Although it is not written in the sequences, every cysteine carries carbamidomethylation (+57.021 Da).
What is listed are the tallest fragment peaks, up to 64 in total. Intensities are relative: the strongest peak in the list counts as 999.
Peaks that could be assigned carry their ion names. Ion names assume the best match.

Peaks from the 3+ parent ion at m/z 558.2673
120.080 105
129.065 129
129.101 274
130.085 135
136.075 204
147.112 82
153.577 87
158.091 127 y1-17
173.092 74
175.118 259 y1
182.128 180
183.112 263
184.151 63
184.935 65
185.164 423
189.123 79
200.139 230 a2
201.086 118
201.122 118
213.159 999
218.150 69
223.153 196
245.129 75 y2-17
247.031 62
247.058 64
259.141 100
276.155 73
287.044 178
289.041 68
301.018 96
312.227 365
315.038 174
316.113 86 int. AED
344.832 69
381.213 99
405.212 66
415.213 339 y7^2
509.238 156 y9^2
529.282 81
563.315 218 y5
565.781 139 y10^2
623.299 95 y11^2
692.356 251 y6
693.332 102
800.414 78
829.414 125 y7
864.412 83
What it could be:
* QVAEDIGMHESTISR (almost certain)
PTMs: none
Elemental formula: C68H113N21O26S
Precursor error: -5.1 ppm
Share of listed intensity explained: 28%
Bonds covered: 7 of 14
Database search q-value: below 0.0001
Protein match: RNA polymerase, sigma-54 (Sigma N) factor (rpoN, A0A0K2G9L8)
Organism: Nitrospira moscoviensis
Neutral mass: 1671.780 Da
Residues the ladder does not order: Q1-E4, G7-M8, S11-S14

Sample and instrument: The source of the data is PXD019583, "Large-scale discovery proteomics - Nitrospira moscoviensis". The sample originates from Nitrospira moscoviensis. Experimental condition: run type: fraction series; strain: M-1; genome: NZ_CP011801.1; material: cells; medium: NOB mineral salts medium with nitrite; setting: membrane bioreactor, steady state; extract: soluble protein fraction, high pH reversed-phase fractionated; fraction: high pH fraction 8. Proteins were proteolysed with trypsin. MS instrument: Q Exactive.